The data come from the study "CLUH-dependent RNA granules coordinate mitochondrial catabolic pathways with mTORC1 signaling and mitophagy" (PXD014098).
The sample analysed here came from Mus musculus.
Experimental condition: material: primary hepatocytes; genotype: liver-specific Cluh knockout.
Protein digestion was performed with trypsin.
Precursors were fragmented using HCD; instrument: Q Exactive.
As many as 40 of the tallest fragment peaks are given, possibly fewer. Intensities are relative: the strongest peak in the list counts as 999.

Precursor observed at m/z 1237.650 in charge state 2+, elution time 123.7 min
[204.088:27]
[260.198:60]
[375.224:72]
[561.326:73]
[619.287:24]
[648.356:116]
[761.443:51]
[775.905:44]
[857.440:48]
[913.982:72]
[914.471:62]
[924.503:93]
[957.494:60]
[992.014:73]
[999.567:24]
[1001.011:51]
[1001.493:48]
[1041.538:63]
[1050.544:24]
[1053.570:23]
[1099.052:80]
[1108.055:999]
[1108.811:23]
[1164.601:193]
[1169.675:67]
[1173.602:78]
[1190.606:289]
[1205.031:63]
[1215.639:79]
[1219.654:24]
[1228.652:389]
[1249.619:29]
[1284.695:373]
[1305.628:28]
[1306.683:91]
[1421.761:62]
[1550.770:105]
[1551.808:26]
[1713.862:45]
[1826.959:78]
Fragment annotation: 260.198 y2+ +LK, 375.224 y3+ +D, 561.326 y5+ +SV, 648.356 y6+ +S, 761.443 y7+ +L, 924.503 y8+ +Y, 1190.606 y10+ +HE, 1305.628 y11+ +D, 999.567 b9+, 1169.675 b11+ +GI, 1284.695 b12+ +D, 1421.761 b13+ +H, 1550.770 b14+ +E, 775.905 b14++, 1713.862 b15+ +Y, 857.440 b15++, 1826.959 b16+ +L, 913.982 b16++, 957.494 b17++ +S, 1001.011 b18++ +S, 1050.544 b19++ +V, 1108.055 b20++ +D, 1164.601 b21++ +L, 1173.602 y10-NH3+, 992.014 b18-H2O++, 1041.538 b19-H2O++, 1099.052 b20-H2O++, 1228.652 precursor-H2O++
Suggested sequence: TIQATLSRQGIDHEYLSSVDLK
Reliability: confident
PTMs: none | Chemical formula: C107H176N30O37 | Calculated monoisotopic mass: 2473.2813 Da | Matched intensity: 88% | Neutral mass: 2473.285 Da